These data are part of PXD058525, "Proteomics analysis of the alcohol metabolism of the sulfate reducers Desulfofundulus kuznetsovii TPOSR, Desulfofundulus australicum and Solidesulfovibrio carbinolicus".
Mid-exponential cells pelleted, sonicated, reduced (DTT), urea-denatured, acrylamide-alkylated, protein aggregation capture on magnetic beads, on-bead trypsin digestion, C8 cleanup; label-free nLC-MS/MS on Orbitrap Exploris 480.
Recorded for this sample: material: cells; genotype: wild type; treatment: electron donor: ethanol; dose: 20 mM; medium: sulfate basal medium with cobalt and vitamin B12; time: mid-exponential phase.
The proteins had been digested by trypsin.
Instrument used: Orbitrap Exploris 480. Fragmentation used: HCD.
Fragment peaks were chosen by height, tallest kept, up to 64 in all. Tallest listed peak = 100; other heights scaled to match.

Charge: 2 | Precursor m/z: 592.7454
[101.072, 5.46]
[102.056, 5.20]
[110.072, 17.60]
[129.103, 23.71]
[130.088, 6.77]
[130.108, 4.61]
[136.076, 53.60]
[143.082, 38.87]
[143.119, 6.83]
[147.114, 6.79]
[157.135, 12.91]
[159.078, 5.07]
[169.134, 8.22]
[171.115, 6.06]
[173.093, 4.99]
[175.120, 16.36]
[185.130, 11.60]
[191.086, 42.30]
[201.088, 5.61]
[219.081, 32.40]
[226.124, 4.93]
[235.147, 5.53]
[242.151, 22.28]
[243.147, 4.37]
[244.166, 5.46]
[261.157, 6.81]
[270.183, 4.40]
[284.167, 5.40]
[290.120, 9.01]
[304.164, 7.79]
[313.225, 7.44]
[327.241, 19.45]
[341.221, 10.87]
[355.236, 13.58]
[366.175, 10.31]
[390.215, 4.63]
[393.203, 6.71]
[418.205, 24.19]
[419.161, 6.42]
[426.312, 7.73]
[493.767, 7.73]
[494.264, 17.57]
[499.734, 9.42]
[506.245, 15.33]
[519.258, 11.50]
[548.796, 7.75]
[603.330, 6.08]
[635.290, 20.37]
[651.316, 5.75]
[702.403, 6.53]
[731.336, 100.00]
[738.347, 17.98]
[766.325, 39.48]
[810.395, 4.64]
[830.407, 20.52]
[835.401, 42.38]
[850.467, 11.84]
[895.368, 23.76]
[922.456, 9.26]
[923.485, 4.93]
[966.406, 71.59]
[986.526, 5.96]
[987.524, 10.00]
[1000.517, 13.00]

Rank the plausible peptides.
SMAEMEAMER [0.99]

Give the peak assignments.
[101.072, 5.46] ?
[102.056, 5.20] imm E
[110.072, 17.60] ?
[129.103, 23.71] ?
[130.088, 6.77] ?
[130.108, 4.61] ?
[136.076, 53.60] ?
[143.082, 38.87] ?
[143.119, 6.83] ?
[147.114, 6.79] ?
[157.135, 12.91] ?
[159.078, 5.07] ?
[169.134, 8.22] ?
[171.115, 6.06] ?
[173.093, 4.99] ?
[175.120, 16.36] y1
[185.130, 11.60] ?
[191.086, 42.30] a2
[201.088, 5.61] ?
[219.081, 32.40] b2
[226.124, 4.93] ?
[235.147, 5.53] ?
[242.151, 22.28] ?
[243.147, 4.37] ?
[244.166, 5.46] ?
[261.157, 6.81] ?
[270.183, 4.40] ?
[284.167, 5.40] ?
[290.120, 9.01] b3
[304.164, 7.79] y2
[313.225, 7.44] ?
[327.241, 19.45] ?
[341.221, 10.87] ?
[355.236, 13.58] ?
[366.175, 10.31] ?
[390.215, 4.63] ?
[393.203, 6.71] ?
[418.205, 24.19] ?
[419.161, 6.42] b4
[426.312, 7.73] ?
[493.767, 7.73] ?
[494.264, 17.57] ?
[499.734, 9.42] ?
[506.245, 15.33] y4
[519.258, 11.50] ?
[548.796, 7.75] ?
[603.330, 6.08] ?
[635.290, 20.37] y5
[651.316, 5.75] ?
[702.403, 6.53] ?
[731.336, 100.00] ?
[738.347, 17.98] ?
[766.325, 39.48] y6
[810.395, 4.64] ?
[830.407, 20.52] ?
[835.401, 42.38] ?
[850.467, 11.84] ?
[895.368, 23.76] y7
[922.456, 9.26] ?
[923.485, 4.93] ?
[966.406, 71.59] y8
[986.526, 5.96] ?
[987.524, 10.00] ?
[1000.517, 13.00] ?